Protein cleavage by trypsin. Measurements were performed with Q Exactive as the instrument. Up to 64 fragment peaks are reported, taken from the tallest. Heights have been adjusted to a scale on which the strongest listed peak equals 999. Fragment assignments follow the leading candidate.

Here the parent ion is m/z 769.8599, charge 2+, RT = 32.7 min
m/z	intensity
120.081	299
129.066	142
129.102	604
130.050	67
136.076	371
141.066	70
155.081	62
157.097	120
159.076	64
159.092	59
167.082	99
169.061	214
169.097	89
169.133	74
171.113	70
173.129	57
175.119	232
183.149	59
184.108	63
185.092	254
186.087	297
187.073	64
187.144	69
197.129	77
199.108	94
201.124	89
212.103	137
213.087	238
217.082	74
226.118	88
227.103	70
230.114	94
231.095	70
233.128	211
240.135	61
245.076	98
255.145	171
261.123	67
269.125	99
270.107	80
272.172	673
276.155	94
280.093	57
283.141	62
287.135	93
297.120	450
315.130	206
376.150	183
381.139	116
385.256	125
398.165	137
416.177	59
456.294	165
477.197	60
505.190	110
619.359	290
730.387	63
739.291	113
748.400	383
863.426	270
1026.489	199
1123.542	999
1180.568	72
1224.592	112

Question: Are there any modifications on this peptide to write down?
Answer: Modifications to report: none.

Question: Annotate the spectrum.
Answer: {"y_1": 175.119, "y_2": 272.172, "y_3": 385.256, "y_4": 456.294, "y_5": 619.359, "y_6": 748.400, "y_7": 863.426, "y_8": 1026.489, "y_9": 1123.542, "y_10": 1224.592, "b_2": 187.073, "b_3": 315.130, "b_4": 416.177, "y_2-NH3": 255.145, "y_6-H2O": 730.387, "b_2-H2O": 169.061, "b_3-H2O": 297.120, "b_4-H2O": 398.165, "a_2": 159.076, "a_3": 287.135, "int(TP-CO)": 171.113, "int(GQ)": 186.087, "int(TP)": 199.108, "int(QT-H2O)": 212.103, "int(DE-CO)": 217.082, "int(QT)": 230.114, "int(PY-CO)": 233.128, "int(DE)": 245.076, "int(PY)": 261.123, "int(PYD)": 376.150, "int(TPYD)": 477.197, "int(PYDE)": 505.190, "int(PYDEYA)": 739.291, "imm. Y": 136.076}

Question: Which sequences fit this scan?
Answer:
* EGQTPYDEYAIPR | very high, 99%

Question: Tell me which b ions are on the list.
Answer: b2, b3 and b4.

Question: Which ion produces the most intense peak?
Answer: Assignment for m/z 1123.542: y_9, i.e. the last 9 residues (PYDEYAIPR), charge 1+.

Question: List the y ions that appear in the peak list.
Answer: y1, y2, y3, y4, y5, y6, y7, y8, y9 and y10.